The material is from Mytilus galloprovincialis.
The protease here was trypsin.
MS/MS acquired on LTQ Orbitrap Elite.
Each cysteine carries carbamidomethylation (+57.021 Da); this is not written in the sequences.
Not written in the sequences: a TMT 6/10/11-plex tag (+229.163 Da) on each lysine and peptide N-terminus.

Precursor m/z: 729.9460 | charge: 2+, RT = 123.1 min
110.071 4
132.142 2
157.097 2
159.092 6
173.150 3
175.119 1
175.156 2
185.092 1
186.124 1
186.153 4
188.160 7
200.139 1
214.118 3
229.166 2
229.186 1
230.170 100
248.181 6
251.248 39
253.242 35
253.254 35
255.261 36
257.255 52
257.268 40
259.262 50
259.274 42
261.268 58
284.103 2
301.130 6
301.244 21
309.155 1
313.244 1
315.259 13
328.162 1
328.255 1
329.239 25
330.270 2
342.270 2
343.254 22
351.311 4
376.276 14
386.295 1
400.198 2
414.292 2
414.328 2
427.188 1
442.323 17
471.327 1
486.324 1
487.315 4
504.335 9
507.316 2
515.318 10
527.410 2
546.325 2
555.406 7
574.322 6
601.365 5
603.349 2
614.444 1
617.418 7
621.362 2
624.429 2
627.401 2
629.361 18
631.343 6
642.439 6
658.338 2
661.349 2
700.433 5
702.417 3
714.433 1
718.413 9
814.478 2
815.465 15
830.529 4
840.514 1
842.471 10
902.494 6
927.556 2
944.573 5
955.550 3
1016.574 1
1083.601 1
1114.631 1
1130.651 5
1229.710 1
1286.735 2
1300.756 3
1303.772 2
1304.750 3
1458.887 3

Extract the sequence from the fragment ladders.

With a charge of 2+, the precursor at m/z 729.9460 amounts to 1457.877 Da as a neutral molecule.

y ions in order from the C-terminus, measured from water plus a proton (19.018):
y1 376.276: +357.258 = K(+229.16)
y2 504.335: +128.059 = Q
y3 617.418: +113.083 = L/I
y5 830.529: +213.111 = a gap consistent with G + R, or N + V
y6 944.573: +114.044 = N
y7 1130.651: +186.078 = W
Step from the last y ion to MH+: 328.23 = V with the terminal +229.16

Beginning at a proton (1.007), read the b ions from the N-terminus:
b1 329.239: +328.232 = V with the terminal +229.16
b2 515.318: +186.079 = W
b3 629.361: +114.043 = N
b5 842.471: +213.110 = a gap consistent with G + R, or N + V
b6 955.550: +113.079 = L/I
Spacing between the final b ion and MH+ minus water: 485.32 = a gap consistent with K(+229.16) + Q

These singly charged ions give only part of the sequence: VWN<213.110>LQK. Any L could be I.

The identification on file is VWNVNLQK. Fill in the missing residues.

The gap of 213.110 is VN, calculated 213.111.
Peptide mass: 1457.876 Da (calculated).

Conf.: 0.99
Peak labels: [(159.092, "imm. W"), (230.170, "intact tag"), (301.244, "a1"), (329.239, "b1"), (376.276, "y1"), (486.324, "y2-H2O"), (504.335, "y2"), (515.318, "b2"), (601.365, "a3"), (617.418, "y3"), (629.361, "b3"), (714.433, "y4-NH3"), (814.478, "a5"), (830.529, "y5"), (842.471, "b5"), (927.556, "a6"), (944.573, "y6"), (955.550, "b6"), (1130.651, "y7"), (1458.887, "precursor")]